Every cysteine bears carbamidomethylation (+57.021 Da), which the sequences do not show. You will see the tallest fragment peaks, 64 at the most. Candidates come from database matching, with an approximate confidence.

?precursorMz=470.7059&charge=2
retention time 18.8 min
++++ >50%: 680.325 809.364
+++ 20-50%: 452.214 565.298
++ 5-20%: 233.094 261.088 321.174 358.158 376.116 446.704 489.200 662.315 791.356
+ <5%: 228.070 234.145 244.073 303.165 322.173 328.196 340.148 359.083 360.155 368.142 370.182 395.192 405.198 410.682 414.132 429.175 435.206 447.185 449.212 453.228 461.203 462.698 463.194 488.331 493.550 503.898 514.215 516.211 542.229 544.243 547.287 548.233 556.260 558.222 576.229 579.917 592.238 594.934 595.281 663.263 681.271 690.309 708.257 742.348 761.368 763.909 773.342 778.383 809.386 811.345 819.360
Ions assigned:
234.145  y2+
321.174  y3+
452.214  y4+
565.298  y5+
680.325  y6+
809.364  y7+
261.088  b2+
376.116  b3+
489.200  b4+
303.165  y3-H2O+
547.287  y5-H2O+
662.315  y6-H2O+
791.356  y7-H2O+
233.094  a2+
461.203  a4+
340.148  internal EDL-H2O
358.158  internal EDL
360.155  internal DLM
447.185  internal DLMS
Sequence: MEDLMSSK [99%]
Mods: none | Elemental formula: C37H65N9O15S2 | Precursor error: -7.3 ppm | Matched intensity: 79% | Bonds covered: 6 of 7 | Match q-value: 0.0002 | Neutral mass: 939.397 Da | Cleavage: one end was not made by the enzyme | Order taken from the database: S7-K8

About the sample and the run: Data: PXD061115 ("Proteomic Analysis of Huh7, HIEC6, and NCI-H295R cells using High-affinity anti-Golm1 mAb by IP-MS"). In terms of species, the sample is from Homo sapiens. Sample conditions: strain: NCI-H295R; treatment: control IgG pull-down; extract: immunoprecipitation. Enzyme used for proteolysis: trypsin. The mass spectrometer was Bruker Daltonics timsTOF series.